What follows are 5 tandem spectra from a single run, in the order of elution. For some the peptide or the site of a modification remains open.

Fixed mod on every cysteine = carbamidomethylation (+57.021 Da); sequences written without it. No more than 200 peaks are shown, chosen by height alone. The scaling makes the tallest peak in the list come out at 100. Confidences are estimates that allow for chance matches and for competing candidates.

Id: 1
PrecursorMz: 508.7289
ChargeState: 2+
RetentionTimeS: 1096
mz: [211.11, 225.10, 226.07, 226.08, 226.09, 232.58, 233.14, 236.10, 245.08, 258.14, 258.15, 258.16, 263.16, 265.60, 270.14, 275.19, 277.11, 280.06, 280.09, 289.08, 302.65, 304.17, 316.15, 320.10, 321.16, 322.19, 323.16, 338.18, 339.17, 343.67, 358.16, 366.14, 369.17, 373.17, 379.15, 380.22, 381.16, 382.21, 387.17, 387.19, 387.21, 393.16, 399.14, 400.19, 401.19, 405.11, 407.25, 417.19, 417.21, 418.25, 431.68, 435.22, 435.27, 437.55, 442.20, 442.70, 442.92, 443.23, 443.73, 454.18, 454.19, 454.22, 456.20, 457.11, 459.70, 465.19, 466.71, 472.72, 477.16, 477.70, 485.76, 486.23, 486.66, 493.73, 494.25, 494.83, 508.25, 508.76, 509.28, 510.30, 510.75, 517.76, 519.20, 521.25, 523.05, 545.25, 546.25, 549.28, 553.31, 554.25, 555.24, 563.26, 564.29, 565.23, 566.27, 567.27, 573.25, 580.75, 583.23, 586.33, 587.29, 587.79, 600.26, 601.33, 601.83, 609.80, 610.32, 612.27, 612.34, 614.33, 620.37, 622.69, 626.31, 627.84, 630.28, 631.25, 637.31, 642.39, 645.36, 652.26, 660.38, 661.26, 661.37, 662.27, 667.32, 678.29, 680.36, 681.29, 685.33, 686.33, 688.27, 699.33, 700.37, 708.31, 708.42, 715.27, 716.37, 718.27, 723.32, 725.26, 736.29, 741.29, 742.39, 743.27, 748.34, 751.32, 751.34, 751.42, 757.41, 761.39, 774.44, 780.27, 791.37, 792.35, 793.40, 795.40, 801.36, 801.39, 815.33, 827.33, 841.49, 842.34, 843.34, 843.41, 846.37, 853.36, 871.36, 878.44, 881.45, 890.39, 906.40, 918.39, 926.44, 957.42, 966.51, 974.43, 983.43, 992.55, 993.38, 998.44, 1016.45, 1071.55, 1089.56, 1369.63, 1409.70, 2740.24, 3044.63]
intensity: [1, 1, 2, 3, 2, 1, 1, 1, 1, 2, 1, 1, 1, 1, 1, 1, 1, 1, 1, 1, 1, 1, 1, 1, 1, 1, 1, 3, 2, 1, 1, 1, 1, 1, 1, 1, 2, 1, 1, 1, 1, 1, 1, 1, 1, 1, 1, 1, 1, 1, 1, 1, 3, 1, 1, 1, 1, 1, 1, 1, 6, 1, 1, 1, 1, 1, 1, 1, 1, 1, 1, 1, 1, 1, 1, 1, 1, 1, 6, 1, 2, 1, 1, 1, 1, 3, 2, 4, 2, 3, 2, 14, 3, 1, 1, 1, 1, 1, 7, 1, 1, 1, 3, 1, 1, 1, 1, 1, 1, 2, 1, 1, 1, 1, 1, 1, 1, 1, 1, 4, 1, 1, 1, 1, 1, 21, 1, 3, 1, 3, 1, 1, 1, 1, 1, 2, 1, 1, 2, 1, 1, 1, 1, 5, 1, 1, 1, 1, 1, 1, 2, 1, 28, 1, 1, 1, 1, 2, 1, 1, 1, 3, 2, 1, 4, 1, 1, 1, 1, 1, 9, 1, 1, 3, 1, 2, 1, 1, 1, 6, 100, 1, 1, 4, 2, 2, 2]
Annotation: 563.26: y_4, 678.29: y_5, 339.17: b_3, 454.19: b_4, 743.27: b_6, 842.34: b_7, 545.25: y_4-H2O, 661.26: y_5-NH3, 321.16: b_3-H2O, 725.26: b_6-H2O, 715.27: a_6, 1016.45: parent, 546.25: y_4-H2O 13C, 843.34: b_7 13C
Matches:
1. (pyro)-QINDCEVR	very low
2. (pyro)-QNIDCEVR	very low

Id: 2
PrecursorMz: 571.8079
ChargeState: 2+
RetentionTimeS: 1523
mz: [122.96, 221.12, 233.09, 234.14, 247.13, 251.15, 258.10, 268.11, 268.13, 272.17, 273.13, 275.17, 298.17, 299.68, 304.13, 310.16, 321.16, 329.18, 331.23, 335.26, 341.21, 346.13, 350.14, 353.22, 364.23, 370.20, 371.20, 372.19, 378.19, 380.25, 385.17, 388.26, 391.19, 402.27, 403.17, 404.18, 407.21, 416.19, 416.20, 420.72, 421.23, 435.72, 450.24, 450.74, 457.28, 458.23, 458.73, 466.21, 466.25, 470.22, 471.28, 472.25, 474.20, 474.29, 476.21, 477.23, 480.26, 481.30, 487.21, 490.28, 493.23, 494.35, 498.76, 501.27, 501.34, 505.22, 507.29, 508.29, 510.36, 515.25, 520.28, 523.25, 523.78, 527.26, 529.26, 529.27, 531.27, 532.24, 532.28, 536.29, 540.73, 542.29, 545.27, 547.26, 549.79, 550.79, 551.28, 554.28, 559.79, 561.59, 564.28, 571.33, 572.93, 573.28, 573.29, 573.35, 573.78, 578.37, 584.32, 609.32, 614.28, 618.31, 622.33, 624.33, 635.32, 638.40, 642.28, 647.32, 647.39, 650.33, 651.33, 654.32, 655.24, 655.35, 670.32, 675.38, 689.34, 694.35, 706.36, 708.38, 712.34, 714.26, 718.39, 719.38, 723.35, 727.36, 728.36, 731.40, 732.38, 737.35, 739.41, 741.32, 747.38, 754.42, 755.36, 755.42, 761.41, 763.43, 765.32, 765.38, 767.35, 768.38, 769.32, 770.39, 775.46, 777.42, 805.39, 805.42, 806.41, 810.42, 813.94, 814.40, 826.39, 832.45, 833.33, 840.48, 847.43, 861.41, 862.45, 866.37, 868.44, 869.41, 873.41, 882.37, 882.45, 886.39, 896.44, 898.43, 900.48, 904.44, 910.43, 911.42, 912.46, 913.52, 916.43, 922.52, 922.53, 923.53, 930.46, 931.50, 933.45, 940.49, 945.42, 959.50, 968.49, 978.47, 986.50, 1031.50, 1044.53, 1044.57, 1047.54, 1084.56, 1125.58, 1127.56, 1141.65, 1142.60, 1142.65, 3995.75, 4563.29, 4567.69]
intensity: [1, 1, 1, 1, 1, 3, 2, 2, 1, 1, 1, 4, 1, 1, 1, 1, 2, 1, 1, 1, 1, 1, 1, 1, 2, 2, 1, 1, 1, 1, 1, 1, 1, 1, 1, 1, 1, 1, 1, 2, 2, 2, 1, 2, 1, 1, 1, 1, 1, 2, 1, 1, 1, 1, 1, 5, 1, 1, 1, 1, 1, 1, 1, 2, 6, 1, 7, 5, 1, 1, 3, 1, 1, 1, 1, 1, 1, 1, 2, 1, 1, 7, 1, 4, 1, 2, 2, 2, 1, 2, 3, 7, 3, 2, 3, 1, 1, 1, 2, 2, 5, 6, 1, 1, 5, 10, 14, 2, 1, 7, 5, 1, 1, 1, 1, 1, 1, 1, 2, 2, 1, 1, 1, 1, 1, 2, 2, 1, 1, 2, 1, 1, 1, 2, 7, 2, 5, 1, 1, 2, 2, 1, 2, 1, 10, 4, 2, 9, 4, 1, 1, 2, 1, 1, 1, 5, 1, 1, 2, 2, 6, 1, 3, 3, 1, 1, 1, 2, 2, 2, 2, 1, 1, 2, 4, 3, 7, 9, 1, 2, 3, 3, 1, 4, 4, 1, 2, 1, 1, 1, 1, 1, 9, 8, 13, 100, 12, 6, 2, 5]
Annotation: 275.17: y_3, 388.26: y_4, 501.34: y_5, 638.40: y_6, 775.46: y_7, 922.52: y_8, 505.22: b_4, 642.28: b_5, 755.36: b_6, 378.19: b_6^2, 868.44: b_7, 498.76: b_9^2, 487.21: b_4-H2O, 737.35: b_6-H2O, 614.28: a_5, 727.36: a_6
Matches:
1. GYFHHLLAGK	high
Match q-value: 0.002

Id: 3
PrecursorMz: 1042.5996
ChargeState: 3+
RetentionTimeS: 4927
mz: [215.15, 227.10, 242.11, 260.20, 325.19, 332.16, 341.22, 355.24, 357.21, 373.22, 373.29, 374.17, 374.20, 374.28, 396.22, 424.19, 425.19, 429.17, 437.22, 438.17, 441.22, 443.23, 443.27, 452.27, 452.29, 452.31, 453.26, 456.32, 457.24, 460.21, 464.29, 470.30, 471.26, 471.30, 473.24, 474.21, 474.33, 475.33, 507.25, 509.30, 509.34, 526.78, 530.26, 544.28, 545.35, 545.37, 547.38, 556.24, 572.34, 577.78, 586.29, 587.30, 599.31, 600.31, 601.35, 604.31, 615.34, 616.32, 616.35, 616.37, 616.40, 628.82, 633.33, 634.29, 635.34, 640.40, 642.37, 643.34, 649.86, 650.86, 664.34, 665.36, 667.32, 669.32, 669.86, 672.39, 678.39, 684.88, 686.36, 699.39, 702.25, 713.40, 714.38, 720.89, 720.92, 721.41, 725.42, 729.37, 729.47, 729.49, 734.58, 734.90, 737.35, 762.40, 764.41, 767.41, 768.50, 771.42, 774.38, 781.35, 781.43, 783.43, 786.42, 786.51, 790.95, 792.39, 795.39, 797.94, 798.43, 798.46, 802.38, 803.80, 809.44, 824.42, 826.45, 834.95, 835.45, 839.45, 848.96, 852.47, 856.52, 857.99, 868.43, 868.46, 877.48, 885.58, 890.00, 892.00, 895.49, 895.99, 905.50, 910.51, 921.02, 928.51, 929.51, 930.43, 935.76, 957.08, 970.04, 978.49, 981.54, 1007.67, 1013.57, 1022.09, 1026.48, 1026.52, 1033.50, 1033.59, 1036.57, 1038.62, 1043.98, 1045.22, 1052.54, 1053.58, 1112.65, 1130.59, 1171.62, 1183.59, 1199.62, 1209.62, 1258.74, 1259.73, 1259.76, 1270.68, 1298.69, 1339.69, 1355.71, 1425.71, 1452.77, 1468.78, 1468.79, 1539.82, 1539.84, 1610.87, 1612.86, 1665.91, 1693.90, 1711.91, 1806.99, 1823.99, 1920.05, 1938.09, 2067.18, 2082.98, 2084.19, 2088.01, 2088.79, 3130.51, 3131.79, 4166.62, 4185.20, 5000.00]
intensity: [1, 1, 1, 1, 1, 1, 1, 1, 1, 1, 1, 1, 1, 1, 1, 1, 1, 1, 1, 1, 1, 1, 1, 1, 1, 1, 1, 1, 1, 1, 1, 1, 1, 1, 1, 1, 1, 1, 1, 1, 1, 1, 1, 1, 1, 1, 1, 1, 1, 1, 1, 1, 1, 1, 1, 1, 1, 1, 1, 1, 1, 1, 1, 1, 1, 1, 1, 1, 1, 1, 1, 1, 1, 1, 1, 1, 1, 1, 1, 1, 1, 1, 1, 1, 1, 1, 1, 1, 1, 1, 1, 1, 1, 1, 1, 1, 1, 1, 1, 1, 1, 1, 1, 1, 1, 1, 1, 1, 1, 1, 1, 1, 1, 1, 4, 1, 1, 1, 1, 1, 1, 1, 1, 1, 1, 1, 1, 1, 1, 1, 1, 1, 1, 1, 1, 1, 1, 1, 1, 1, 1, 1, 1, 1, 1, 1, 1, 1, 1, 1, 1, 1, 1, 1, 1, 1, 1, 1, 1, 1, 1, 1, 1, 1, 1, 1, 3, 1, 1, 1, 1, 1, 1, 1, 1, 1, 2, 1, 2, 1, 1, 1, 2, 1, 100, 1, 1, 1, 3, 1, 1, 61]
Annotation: 764.41: b_7, 877.48: b_8, 601.35: b_11^2, 669.86: b_12^2, 1452.77: b_14, 783.43: b_15^2, 1053.58: b_20^2, 1199.62: b_22^2, 1298.69: b_24^2, 1036.57: parent-H2O^3
Matches:
1. QHLITNGLINPHGGILSPRSYEVVLGGRK	low

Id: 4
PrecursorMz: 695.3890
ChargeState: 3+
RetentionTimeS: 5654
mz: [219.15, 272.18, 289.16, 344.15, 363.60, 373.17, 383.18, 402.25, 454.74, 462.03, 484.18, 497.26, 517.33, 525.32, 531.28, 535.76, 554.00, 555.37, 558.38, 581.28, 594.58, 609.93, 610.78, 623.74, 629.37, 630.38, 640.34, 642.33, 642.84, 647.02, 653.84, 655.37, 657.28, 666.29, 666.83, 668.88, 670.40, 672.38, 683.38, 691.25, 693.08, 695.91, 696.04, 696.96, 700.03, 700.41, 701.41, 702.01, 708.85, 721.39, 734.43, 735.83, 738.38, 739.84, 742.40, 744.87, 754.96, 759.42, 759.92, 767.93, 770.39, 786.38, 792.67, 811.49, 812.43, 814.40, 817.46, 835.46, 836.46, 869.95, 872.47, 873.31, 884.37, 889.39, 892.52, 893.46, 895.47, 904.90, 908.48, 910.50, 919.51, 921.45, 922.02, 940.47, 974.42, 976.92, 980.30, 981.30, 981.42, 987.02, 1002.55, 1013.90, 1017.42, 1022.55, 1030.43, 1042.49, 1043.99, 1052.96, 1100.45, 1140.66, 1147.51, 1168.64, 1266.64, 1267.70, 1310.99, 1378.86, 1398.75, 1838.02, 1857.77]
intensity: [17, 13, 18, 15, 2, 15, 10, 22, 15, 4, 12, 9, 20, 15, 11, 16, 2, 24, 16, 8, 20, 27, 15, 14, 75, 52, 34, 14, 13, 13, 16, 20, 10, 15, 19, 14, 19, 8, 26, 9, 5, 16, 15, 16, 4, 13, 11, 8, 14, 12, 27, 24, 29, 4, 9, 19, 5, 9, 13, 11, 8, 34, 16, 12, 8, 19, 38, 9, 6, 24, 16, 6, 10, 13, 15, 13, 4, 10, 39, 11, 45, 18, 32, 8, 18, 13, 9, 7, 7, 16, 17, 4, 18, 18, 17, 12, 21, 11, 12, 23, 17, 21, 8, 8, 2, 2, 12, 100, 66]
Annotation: 555.37: y_5, 670.40: y_6, 817.46: y_7, 742.40: y_13^2, 1838.02: y_16, 919.51: y_16^2, 811.49: b_7, 1267.70: b_11, 910.50: y_16-H2O^2, 1022.55: b_9-NH3, 219.15: a_2
Matches:
1. FVPTRPLIDDLFDPILGR	low

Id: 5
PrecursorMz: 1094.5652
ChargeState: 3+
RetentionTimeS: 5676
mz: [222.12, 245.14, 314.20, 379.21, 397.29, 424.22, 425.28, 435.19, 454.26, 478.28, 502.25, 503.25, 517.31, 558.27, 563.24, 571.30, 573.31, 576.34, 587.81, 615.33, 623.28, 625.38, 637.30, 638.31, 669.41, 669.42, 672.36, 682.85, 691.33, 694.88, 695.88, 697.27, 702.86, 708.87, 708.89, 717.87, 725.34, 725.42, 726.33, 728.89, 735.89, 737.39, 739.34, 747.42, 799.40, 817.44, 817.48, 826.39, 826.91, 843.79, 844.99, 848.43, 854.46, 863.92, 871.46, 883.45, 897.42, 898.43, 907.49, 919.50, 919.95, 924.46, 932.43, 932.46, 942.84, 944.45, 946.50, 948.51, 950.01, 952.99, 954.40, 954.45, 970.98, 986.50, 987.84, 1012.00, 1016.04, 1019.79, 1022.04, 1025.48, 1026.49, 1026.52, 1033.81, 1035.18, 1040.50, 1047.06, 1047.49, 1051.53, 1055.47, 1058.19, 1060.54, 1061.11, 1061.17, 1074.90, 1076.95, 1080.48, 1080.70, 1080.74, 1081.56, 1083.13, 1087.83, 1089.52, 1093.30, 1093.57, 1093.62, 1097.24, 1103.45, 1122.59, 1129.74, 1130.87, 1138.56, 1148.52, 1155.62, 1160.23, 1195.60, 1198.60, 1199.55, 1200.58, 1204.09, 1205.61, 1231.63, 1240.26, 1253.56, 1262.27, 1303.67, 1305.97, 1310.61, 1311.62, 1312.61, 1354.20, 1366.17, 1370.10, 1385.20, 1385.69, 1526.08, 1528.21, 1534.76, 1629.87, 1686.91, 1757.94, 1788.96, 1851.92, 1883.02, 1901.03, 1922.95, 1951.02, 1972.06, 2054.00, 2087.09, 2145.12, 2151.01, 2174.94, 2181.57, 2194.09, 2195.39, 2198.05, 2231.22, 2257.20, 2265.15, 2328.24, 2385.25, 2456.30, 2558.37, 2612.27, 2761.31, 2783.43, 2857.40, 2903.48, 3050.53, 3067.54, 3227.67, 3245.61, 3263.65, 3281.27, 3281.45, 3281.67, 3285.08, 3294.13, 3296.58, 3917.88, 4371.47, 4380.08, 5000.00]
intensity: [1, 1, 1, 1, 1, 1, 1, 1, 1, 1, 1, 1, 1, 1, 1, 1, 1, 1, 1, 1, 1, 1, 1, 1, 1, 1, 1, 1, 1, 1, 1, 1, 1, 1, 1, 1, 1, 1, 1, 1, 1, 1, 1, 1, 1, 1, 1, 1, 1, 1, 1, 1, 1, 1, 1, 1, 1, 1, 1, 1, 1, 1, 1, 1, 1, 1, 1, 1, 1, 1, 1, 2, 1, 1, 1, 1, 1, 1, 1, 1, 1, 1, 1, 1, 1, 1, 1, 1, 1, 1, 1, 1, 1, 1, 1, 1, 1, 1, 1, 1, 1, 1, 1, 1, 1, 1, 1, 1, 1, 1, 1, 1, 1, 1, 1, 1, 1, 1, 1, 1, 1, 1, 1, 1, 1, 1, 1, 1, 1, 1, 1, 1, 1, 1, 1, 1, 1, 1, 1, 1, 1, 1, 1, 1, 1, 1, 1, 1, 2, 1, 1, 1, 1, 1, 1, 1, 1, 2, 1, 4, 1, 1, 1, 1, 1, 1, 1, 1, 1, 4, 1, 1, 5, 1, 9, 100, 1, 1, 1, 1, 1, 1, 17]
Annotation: 379.21: y_3, 739.34: y_6, 1138.56: y_11, 1195.60: y_12, 1310.61: y_13, 691.33: y_14^2, 3067.54: y_29, 502.25: b_9^2, 1686.91: b_15, 1901.03: b_17, 1972.06: b_18, 2087.09: b_19, 2903.48: b_28, 3050.53: b_29, 986.50: b_9-NH3, 1883.02: b_17-H2O, 3281.67: parent, 1311.62: y_13 13C
Matches:
1. LTPVKDGEYLKEEIATLADGVAGATSCIFGR	low

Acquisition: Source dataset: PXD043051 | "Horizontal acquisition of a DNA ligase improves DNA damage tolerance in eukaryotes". Organism: Adineta vaga. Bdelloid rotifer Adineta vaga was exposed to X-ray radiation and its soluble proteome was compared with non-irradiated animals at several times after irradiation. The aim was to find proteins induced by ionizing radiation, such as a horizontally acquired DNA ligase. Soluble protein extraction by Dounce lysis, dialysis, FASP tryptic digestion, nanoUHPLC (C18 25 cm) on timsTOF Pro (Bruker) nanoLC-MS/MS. Recorded for this sample: material: whole animal soluble protein extract. Enzyme: trypsin. Data were collected on timsTOF Pro.